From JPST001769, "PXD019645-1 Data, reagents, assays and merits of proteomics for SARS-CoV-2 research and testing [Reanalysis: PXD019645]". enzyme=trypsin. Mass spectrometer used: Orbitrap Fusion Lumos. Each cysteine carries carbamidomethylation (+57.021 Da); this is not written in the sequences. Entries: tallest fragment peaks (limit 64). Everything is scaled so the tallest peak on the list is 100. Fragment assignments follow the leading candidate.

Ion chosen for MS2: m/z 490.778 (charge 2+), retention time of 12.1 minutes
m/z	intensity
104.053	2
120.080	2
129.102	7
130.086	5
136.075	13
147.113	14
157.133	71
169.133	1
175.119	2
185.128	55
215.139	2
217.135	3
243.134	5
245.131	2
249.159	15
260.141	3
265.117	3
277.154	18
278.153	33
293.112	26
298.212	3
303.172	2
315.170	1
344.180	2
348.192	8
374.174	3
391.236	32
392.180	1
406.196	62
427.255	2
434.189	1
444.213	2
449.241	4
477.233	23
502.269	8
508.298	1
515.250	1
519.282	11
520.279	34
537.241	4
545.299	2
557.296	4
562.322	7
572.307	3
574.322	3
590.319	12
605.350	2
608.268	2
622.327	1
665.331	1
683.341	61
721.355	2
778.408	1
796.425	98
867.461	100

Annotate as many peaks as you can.
104.053 Imm-M; 129.102 y1-18; 130.086 y1-17; 136.075 Imm-Y; 147.113 y1; 157.133 a2; 185.128 b2; 215.139 internal-EL-28; 217.135 internal-LM-28; 243.134 internal-EL; 245.131 internal-LM; 249.159 internal-LY-28; 260.141 y2-18; 265.117 internal-YE-28; 277.154 internal-LY; 278.153 y2; 293.112 internal-YE; 298.212 b3; 348.192 internal-ALY; 374.174 internal-ELM; 391.236 y3; 406.196 internal-LYE; 477.233 internal-ALYE; 502.269 y4-18; 519.282 internal-LYEL; 520.279 y4; 562.322 a5; 572.307 b5-18; 590.319 b5; 665.331 y5-18; 683.341 y5; 778.408 y6-18; 796.425 y6; 867.461 y7

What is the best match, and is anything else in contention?
IALYELMK, probability 0.99

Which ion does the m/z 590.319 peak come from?
m/z 590.319 is due to b5, that is, the first 5 residues (IALYE), charge 1+.

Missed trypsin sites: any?
Zero.